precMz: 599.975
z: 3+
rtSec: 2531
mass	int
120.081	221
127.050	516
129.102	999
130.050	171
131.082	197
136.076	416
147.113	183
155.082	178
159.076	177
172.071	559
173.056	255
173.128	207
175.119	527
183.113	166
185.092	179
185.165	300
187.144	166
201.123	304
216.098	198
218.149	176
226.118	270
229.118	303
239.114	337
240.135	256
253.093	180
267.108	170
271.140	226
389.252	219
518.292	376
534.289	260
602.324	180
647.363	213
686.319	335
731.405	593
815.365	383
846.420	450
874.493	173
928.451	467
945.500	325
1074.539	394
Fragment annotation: {"175.119": "y1", "389.252": "y3", "518.292": "y4", "731.405": "y7", "945.500": "y9", "1074.539": "y10", "159.076": "b2", "240.135": "b3-H2O", "131.082": "a2"}
Possible sequences: {"GTVEVTHEVDGGVETLR": 0.90}
Modified residues: none | Molecular formula: C75H124N22O29 | Bond coverage: 7 of 16 | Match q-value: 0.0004 | Precursor neutral mass: 1796.903 Da

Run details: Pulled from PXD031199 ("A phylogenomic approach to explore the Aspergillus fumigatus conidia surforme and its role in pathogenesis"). The sample: material: conidial surface peptides (trypsin shaving); medium: potato dextrose agar. Digest: trypsin. Instrument for these spectra: Q Exactive HF.